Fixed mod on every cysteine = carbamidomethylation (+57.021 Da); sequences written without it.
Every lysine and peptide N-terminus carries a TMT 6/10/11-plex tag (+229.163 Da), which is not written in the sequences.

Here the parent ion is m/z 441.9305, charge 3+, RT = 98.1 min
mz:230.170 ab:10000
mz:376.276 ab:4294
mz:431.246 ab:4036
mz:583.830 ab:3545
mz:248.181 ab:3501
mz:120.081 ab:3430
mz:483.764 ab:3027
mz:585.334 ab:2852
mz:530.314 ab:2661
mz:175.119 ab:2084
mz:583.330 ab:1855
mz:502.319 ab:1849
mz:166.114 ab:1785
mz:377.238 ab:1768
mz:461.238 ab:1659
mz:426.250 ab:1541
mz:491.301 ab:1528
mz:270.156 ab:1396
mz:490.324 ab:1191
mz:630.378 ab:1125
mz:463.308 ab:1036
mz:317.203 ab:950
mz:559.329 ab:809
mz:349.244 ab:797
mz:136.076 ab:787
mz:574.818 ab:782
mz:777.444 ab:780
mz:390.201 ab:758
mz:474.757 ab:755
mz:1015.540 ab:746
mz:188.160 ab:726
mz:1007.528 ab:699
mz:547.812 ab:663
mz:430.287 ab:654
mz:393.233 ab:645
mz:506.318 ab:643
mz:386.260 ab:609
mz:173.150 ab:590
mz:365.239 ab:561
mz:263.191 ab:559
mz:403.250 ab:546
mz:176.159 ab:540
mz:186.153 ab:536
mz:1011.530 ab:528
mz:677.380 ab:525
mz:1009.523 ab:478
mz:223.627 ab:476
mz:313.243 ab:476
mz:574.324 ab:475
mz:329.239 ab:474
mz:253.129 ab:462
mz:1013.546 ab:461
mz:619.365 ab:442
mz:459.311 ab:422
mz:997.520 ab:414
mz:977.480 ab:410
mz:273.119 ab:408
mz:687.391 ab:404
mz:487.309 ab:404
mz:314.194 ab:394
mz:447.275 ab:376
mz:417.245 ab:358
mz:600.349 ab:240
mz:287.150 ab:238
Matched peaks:
ion	m/z
whole tag	230.170
y1	376.276
b2	431.246
immonium F	120.081
b3	530.314
a3	502.319
y2	491.301
y3-NH3	630.378
b1	317.203
y4-NH3	777.444
b6^2	474.757
a2	403.250
b4	677.380
y5^2	447.275
b5^2	417.245
Possible sequences: {"SNVFRDK": "99%"}
PTMs: only the fixed ones
Chemical formula: C53[13C]8H100N14[15N]2O16
Backbone bonds with an ion: 6 of 6
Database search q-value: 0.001
Species: Homo sapiens
Stretches of unproven order: none

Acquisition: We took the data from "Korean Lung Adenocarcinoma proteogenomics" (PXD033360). The biological source of the sample is Homo sapiens. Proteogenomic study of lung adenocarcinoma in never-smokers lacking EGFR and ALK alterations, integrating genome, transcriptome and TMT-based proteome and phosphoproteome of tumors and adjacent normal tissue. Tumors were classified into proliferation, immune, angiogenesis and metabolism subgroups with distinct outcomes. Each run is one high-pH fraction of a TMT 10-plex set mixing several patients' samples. Sample conditions: material: lung tissue; clinical group: never-smoker lung adenocarcinoma without EGFR or ALK alteration; extract: tryptic peptides, high-pH reversed-phase fraction, global proteome; fraction: 9. Proteolysis: trypsin. Spectra were recorded on Q Exactive using HCD fragmentation.